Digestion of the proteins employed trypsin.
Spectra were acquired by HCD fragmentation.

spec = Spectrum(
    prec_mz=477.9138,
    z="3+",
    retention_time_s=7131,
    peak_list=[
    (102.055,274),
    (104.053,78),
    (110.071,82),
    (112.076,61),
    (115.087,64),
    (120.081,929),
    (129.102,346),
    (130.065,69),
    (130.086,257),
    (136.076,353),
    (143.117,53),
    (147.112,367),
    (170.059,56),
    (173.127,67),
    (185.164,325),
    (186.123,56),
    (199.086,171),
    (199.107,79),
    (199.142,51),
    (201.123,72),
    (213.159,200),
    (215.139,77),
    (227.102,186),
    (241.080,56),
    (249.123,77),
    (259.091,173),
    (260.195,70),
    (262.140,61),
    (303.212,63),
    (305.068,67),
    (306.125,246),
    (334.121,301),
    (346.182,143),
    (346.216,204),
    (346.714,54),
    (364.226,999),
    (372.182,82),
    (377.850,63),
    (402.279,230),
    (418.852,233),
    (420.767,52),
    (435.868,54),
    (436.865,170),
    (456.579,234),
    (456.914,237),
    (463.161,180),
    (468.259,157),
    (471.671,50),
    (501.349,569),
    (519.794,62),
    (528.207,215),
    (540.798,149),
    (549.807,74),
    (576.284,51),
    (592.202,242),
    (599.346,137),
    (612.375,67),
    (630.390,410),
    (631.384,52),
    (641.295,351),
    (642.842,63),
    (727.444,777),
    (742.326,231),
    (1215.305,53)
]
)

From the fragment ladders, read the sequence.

Precursor record: m/z 477.9138 | charge 3+ | neutral mass 1430.720 Da.

y series, reading in from the C-terminus, initial value water plus a proton (19.018):
y1 147.112: +128.094 = K
y2 303.212: +156.100 = R
y3 402.279: +99.067 = V
y4 501.349: +99.070 = V
y5 630.390: +129.041 = E
y6 727.444: +97.054 = P
From the final y ion to the full peptide (MH+): 704.28 = unidentified residues

The b-ion series, read from the N-terminus, with a start of 1.007 (one proton):
b2 334.121: +333.114 = a gap that fits M(+15.99) + W (order open)
b3 463.161: +129.040 = E
b4 592.202: +129.041 = E

b 592.202 plus y 727.444 differs from the neutral mass plus two protons by 113.09 = L/I

What the steps support is <gap 333.114>EELPEVVRK; they leave the rest open. Each L may be isoleucine.

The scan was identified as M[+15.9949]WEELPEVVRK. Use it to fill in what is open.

Gap 333.114 -> M[+15.9949]W (333.115)
The peptide's calculated mass is 1430.723 Da.

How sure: very high, 99%
Peak labels: 364.226: y6++ | 727.444: y6 | 501.349: y4 | 630.390: y5 | 147.112: y1 | 129.102: y1-H2O | 334.121: b2 | 102.055: Imm-E | 130.086: y1-NH3 | 306.125: a2 | 592.202: b4 | 456.914: precursor-CH4SO+++ iso1 | 456.579: precursor-CH4SO+++ | 402.279: y3 | 528.207: b4-CH4SO | 227.102: int(PE) | 463.161: b3 | 259.091: int(EE) | 540.798: y9-H2O++ | 199.107: int(PE-CO) | 104.053: Imm-M | 549.807: y9++ | 612.375: y5-H2O | 303.212: y2 | 642.842: y10++ | 241.080: int(EE-H2O) | 420.767: y7++ | 199.142: int(VV)